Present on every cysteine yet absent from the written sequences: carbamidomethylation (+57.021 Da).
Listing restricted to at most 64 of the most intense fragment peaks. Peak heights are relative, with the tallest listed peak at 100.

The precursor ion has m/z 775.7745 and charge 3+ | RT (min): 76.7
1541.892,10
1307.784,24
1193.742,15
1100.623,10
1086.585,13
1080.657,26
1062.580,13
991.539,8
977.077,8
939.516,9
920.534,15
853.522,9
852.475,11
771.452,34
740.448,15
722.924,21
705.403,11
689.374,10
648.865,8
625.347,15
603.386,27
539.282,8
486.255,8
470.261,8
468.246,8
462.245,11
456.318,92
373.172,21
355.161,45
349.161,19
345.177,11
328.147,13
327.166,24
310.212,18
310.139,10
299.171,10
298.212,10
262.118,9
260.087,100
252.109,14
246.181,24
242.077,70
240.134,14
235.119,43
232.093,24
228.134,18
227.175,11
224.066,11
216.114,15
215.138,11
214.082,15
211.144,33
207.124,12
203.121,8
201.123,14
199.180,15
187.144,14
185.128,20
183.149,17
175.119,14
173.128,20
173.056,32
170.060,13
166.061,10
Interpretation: DGSLLALNPHNLGGLLHFPLVK
Chance of being right: 99%
Modifications: none
Formula: C108H173N29O28
Calculated mass: 2324.3005 Da
Explained intensity: 76%
Bond coverage: 14 of 21
Protein match: N-acetylmannosamine kinase (nanK, Q8X9H0)
Residues whose order the peaks leave open: D1-G2, A6-N8, G13-L15, P19-L20, V21-K22
Identified fragments:
173.056	b2
173.128	int. SL-CO
183.149	int. PL-CO
185.128	int. LA
199.180	int. LL-CO
201.123	int. SL
207.124	int. PH-CO
211.144	int. PL
227.175	int. LL
228.134	int. LN
232.093	a3
235.119	int. PH
242.077	b3-H2O
246.181	y2
252.109	int. HN
260.087	b3
298.212	int. LLA
299.171	int. ALN
310.212	int. PLV
345.177	a4
349.161	int. NPH
355.161	b4-H2O
373.172	b4
456.318	y4
462.245	int. LNPH
468.246	b5-H2O
486.255	b5
539.282	b6-H2O
603.386	y5
722.924	y13(2+)
740.448	y6
771.452	y14(2+)
853.522	y7
920.534	y17(2+)
977.077	y18(2+)
1080.657	y10
1193.742	y11
1307.784	y12
1541.892	y14

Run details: The specimen is from Escherichia coli. Protease used: trypsin. Spectra were acquired by HCD fragmentation; the instrument was Q Exactive.